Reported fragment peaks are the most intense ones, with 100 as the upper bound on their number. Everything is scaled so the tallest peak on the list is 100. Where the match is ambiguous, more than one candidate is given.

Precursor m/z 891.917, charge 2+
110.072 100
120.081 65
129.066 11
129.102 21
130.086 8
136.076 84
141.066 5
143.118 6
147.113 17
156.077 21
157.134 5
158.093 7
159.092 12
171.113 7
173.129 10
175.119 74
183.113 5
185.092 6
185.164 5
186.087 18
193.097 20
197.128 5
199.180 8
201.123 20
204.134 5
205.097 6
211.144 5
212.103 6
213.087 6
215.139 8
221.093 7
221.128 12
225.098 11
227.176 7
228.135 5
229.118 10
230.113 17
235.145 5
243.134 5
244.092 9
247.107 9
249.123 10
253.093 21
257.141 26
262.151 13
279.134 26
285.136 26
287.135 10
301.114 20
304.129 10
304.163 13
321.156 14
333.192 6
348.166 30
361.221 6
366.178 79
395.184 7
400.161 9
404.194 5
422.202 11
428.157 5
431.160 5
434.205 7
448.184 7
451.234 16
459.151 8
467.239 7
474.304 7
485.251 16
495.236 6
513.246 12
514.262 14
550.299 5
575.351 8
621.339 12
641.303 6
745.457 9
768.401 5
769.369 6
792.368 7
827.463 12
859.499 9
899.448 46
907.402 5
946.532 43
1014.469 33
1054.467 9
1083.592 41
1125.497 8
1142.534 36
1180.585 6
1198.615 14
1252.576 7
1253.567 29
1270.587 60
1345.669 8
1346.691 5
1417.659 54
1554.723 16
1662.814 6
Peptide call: LDHFQQDMFAVFER [confident]
Elemental formula: C81H115N21O23S
Theoretical neutral mass: 1781.8195 Da
Explained intensity: 56%
Bonds covered: 12 of 13
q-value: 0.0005
What each peak is: 110.072 -> imm H, 120.081 -> imm F, 143.118 -> int. AV-CO, 158.093 -> y(1)-NH3, 171.113 -> int. AV, 175.119 -> y(1), 201.123 -> a(2), 225.098 -> int. DH-CO, 229.118 -> b(2), 244.092 -> int. QD, 253.093 -> int. DH, 257.141 -> int. HF-CO, 285.136 -> int. HF, 287.135 -> y(2)-NH3, 304.163 -> y(2), 348.166 -> b(3)-H2O, 366.178 -> b(3), 400.161 -> int. DHF, 404.194 -> int. FQQ, 434.205 -> y(3)-NH3, 451.234 -> y(3), 485.251 -> a(4), 495.236 -> b(4)-H2O, 513.246 -> b(4), 550.299 -> y(4), 621.339 -> y(5), 641.303 -> b(5), 768.401 -> y(6), 769.369 -> b(6), 899.448 -> y(7), 1014.469 -> y(8), 1125.497 -> y(9)-NH3, 1142.534 -> y(9), 1252.576 -> y(10)-H2O, 1253.567 -> y(10)-NH3, 1270.587 -> y(10), 1417.659 -> y(11), 1554.723 -> y(12)

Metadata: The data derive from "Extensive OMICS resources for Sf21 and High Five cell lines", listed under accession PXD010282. Species in the dataset: Spodoptera frugiperda and Trichoplusia ni. Recorded for this sample: strain: Sf21; material: cells; extract: tryptic peptides, high pH reversed-phase prefractionated; method: MaxQuant Andromeda peak list, HCD FTMS. The sample was digested using trypsin. Fragments with a clear isotope pattern were recalculated as singly charged ions.